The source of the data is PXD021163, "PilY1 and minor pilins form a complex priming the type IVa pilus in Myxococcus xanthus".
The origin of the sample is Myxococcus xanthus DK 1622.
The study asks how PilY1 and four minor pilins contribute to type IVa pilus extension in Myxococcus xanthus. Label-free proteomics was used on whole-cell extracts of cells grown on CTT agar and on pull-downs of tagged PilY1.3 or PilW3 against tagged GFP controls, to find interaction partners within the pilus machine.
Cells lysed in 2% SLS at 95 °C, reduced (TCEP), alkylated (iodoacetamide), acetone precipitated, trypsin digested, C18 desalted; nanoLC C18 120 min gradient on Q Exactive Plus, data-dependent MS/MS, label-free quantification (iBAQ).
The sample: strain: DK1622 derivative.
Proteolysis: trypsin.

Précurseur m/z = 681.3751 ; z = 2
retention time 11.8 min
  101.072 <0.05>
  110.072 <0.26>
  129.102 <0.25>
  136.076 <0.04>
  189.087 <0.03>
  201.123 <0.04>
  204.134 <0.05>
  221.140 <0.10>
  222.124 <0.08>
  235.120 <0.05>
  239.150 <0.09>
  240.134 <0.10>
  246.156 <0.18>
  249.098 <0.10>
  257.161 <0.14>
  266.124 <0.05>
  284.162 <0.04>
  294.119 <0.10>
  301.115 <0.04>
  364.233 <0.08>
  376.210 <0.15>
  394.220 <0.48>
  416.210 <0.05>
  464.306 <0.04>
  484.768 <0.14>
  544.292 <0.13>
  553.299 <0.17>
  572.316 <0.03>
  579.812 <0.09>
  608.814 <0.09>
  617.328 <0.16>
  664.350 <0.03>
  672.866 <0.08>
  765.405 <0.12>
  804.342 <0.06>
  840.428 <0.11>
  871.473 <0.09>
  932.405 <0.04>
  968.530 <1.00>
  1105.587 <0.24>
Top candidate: KQHPWIRPDGK 99%
Mods: none | Intensity explained: 78% | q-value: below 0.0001 | Organism: Myxococcus xanthus | Neutral mass: 1360.736 Da
Peak assignments:
  101.072 <0.05> "Imm-Q"
  110.072 <0.26> "Imm-H"
  129.102 <0.25> "y1-H2O"
  136.076 <0.04> "?"
  189.087 <0.03> "?"
  201.123 <0.04> "?"
  204.134 <0.05> "y2"
  221.140 <0.10> "?"
  222.124 <0.08> "?"
  235.120 <0.05> "internal-HP"
  239.150 <0.09> "b2-H2O"
  240.134 <0.10> "b2-NH3"
  246.156 <0.18> "?"
  249.098 <0.10> "?"
  257.161 <0.14> "b2"
  266.124 <0.05> "internal-QH"
  284.162 <0.04> "?"
  294.119 <0.10> "?"
  301.115 <0.04> "?"
  364.233 <0.08> "?"
  376.210 <0.15> "b3-H2O"
  394.220 <0.48> "b3"
  416.210 <0.05> "y4"
  464.306 <0.04> "?"
  484.768 <0.14> "y8++"
  544.292 <0.13> "y9-H2O++"
  553.299 <0.17> "y9++"
  572.316 <0.03> "y5"
  579.812 <0.09> "b9++"
  608.814 <0.09> "y10-NH3++"
  617.328 <0.16> "y10++"
  664.350 <0.03> "?"
  672.866 <0.08> "prec-NH3++"
  765.405 <0.12> "internal-PWIRPD"
  804.342 <0.06> "?"
  840.428 <0.11> "?"
  871.473 <0.09> "y7"
  932.405 <0.04> "?"
  968.530 <1.00> "y8"
  1105.587 <0.24> "y9"